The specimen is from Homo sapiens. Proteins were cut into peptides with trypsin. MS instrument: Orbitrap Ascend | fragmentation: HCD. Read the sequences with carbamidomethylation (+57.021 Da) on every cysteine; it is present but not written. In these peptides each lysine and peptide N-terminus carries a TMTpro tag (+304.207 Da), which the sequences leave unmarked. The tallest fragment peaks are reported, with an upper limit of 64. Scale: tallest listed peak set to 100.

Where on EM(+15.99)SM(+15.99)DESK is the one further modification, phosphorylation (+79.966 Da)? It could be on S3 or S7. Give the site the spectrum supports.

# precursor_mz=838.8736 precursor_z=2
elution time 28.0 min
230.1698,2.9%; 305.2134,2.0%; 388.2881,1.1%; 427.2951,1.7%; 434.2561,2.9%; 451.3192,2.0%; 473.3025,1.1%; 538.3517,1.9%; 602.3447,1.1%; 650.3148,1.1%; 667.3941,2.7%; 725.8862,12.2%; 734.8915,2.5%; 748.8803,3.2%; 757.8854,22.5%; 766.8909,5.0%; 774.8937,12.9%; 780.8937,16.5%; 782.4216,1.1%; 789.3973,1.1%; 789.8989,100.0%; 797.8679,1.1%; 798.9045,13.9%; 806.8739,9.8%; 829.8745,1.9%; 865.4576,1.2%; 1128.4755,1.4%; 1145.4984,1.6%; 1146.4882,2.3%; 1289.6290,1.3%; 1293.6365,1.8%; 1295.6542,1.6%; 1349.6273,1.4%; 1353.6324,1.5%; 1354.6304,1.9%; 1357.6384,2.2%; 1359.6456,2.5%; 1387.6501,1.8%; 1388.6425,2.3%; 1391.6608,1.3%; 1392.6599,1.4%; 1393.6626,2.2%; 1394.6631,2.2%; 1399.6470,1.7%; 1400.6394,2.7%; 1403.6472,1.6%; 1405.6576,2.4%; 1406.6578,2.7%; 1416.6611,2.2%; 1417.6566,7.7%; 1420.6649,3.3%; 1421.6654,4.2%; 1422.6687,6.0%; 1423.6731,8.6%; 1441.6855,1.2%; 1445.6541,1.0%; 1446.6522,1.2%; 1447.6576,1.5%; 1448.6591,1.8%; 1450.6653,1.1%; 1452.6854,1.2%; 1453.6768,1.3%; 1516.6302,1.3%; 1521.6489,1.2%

S3 is the modified position, so the peptide reads EM(+15.99)S(+79.97)M(+15.99)DESK. Placement on S3 fits y2 at 538.3517, y3 at 667.3941 and y4 at 782.4216; placement on S7 does not.

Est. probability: 99%
What each peak is: y1 (451.32), y2 (538.35), y3 (667.39), y4 (782.42), b1 (434.26), y5-64 (865.46), b3-98 (650.31), p-64^2 (806.87), p-18^2 (829.87), tag ion (305.21)